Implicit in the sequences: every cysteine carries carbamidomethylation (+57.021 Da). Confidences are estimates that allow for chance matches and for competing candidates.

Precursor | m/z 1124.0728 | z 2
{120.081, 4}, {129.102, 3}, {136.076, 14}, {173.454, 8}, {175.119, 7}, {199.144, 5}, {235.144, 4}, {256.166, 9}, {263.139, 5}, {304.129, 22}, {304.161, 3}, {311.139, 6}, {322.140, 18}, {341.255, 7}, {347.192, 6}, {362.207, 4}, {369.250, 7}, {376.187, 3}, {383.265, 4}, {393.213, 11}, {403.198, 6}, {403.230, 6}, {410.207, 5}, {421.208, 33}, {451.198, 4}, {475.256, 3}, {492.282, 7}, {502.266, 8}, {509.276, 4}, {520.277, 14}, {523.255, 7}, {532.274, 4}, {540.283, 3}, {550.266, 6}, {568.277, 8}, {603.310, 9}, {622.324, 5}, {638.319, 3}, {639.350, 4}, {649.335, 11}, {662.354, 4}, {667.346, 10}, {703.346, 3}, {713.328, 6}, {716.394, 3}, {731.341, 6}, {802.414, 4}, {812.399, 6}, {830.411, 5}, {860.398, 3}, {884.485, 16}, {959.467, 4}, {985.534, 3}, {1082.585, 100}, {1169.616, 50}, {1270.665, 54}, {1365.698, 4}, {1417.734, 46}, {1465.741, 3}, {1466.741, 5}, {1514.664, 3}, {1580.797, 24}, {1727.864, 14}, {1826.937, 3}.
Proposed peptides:
1. GTYVVFYFTSPTPAIAEVER [99%]
Modified residues: none; Formula: C106H155N23O31; Theoretical neutral mass: 2246.1259 Da; Share of listed intensity explained: 83%; Taxon: Sulfurospirillum multivorans; Neutral mass: 2246.131 Da; Residues whose order the peaks leave open: G1-Y3, P13-A14
Marked peaks: {"175.12": "y1", "304.16": "y2", "403.23": "y3", "532.27": "y4", "603.31": "y5", "716.39": "y6", "884.49": "y8", "985.53": "y9", "1082.59": "y10", "1169.62": "y11", "1270.67": "y12", "1417.73": "y13", "1580.80": "y14", "1727.86": "y15", "1826.94": "y16", "322.14": "b3", "421.21": "b4", "520.28": "b5", "667.35": "b6", "830.41": "b7", "304.13": "b3-18", "403.20": "b4-18", "502.27": "b5-18", "649.34": "b6-18", "812.40": "b7-18", "959.47": "b8-18", "393.21": "a4", "492.28": "a5", "639.35": "a6", "802.41": "a7", "199.14": "internal VV", "235.14": "internal YV-28", "256.17": "internal AIA", "263.14": "internal YV", "311.14": "internal FY", "362.21": "internal YVV", "410.21": "internal VFY", "509.28": "internal YVVF", "120.08": "imm. F", "136.08": "imm. Y"}

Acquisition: The study covers Sulfurospirillum multivorans and Sulfurospirillum cavolei NBRC 109482. Experimental condition: material: cells; extract: crude extract, short SDS gel cleanup. Digestion was done with trypsin. The instrument in this experiment was Orbitrap Fusion; ions were fragmented by HCD.